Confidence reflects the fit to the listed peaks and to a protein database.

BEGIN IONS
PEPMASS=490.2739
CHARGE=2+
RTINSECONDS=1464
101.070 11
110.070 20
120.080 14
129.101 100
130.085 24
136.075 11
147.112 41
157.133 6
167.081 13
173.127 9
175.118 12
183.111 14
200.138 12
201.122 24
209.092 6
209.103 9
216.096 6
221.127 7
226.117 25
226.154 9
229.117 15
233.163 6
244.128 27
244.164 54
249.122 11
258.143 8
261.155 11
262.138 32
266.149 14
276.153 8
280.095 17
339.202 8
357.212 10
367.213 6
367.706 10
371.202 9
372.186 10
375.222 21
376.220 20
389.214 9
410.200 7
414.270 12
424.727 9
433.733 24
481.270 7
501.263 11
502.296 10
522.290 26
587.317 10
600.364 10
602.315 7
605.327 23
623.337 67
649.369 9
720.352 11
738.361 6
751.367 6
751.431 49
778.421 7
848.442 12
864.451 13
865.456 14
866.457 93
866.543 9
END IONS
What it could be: {"IDKTFLDK": "firm"}
Modifications: none
Theoretical neutral mass: 978.5386 Da
Error: -5.5 ppm
Backbone bonds with an ion: 7 of 7
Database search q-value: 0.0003
Protein: D-isomer specific 2-hydroxyacid dehydrogenase, NAD-binding (Fjoh_0839, A5FLN9)
Organism: Flavobacterium johnsoniae
Measured neutral mass: 978.533 Da
Residues the ladder does not order: none
Explained peaks: imm F 120.080, y1-H2O 129.101, y1-NH3 130.085, y1 147.112, a2 201.122, int. TF-CO 221.127, b2 229.117, y2-H2O 244.128, int. TF 249.122, y2 262.138, b3-H2O 339.202, b3 357.212, y6-H2O 2+ 367.213, y6-NH3 2+ 367.706, y3 375.222, y6 2+ 376.220, y7-H2O 2+ 424.727, y7 2+ 433.733, precursor-H2O 2+ 481.270, y4 522.290, b5-H2O 587.317, b5 605.327, y5 623.337, y6 751.431, y7-H2O 848.442, y7 866.457

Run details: The sample was prepared from Flavobacterium johnsoniae UW101. The sample: strain: UW101; material: soluble fraction; extract: SDS-PAGE gel bands, trypsin digest. Protein cleavage by trypsin. Note that the instrument was Orbitrap Fusion Lumos.